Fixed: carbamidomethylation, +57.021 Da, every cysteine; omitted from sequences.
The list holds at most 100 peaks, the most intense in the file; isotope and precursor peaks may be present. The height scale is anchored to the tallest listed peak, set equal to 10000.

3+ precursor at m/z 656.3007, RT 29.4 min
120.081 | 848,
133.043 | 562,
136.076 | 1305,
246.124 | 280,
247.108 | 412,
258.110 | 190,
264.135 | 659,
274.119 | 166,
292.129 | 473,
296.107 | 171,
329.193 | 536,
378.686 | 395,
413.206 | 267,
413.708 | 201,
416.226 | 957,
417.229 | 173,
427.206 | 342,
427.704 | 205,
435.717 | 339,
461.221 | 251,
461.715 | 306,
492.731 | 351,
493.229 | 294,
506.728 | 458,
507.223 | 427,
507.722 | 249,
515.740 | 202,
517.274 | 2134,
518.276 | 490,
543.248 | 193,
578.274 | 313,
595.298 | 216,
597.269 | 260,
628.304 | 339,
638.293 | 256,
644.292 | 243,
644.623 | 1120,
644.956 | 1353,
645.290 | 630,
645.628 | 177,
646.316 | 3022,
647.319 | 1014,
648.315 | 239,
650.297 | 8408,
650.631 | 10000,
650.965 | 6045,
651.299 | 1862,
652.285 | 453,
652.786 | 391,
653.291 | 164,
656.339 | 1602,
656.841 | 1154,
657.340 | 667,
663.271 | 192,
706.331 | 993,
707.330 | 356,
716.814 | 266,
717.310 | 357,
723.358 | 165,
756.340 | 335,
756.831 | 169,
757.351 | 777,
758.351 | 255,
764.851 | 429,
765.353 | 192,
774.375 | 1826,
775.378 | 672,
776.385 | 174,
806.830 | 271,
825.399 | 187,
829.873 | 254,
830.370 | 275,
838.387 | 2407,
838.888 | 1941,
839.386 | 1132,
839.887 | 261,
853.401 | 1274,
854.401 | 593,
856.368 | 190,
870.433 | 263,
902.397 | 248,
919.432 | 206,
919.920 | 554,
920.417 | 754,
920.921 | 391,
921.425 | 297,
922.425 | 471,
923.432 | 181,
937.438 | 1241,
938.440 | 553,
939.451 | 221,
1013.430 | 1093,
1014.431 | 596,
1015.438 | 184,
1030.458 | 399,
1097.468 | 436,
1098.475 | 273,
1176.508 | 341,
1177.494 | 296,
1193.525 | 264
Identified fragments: 329.193 y3, 416.226 y4, 517.274 y5, 646.316 y6, 774.375 y7, 937.438 y8, 1097.468 y9, 764.851 y12++, 838.387 y13++, 919.920 y14++, 292.129 b2, 595.298 b4, 723.358 b5, 870.433 b6, 435.717 b6++, 1030.458 b7, 1193.525 b8, 597.269 b8++, 628.304 y6-H2O, 757.351 y7-NH3, 378.686 y7-H2O++, 919.432 y8-H2O, 920.417 y8-NH3, 756.340 y12-NH3++, 829.873 y13-NH3++, 274.119 b2-H2O, 578.274 b4-NH3, 706.331 b5-NH3, 853.401 b6-NH3, 427.206 b6-NH3++, 1013.430 b7-NH3, 506.728 b7-H2O++, 507.223 b7-NH3++, 652.285 b9-H2O++, 716.814 b10-H2O++, 264.135 a2, 650.297 p-H2O+++, 258.110 int QE, 120.081 Imm-F, 133.043 Imm-C(cam), 136.076 Imm-Y, 417.229 y4 isotope, 427.704 b6-NH3++ isotope, 507.722 b7-NH3++ isotope, 518.276 y5 isotope, 647.319 y6 isotope, 650.631 p-H2O+++ isotope, 650.965 p-H2O+++ 2nd isotope, 651.299 p-H2O+++ 3rd isotope, 652.786 b9-H2O++ isotope, 653.291 b9-H2O++ 2nd isotope, 707.330 b5-NH3 isotope, 717.310 b10-H2O++ isotope, 758.351 y7-NH3 isotope, 765.353 y12++ isotope, 775.378 y7 isotope, 776.385 y7 2nd isotope, 830.370 y13-NH3++ isotope, 838.888 y13++ isotope, 839.386 y13++ 2nd isotope, 839.887 y13++ 3rd isotope, 854.401 b6-NH3 isotope, 921.425 y8-NH3 isotope, 938.440 y8 isotope, 939.451 y8 2nd isotope, 1014.431 b7-NH3 isotope, 1015.438 b7-NH3 2nd isotope, 1098.475 y9 isotope
Sequence: QYFRQFCYQETSGPR
Est. probability: 99%
Could also be: none
PTMs: only the fixed ones; Formula: C87H123N25O26S; Error: +0.6 ppm

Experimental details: Sample details: run type: standard. Fragmentation by HCD. The peptides are synthetic standards.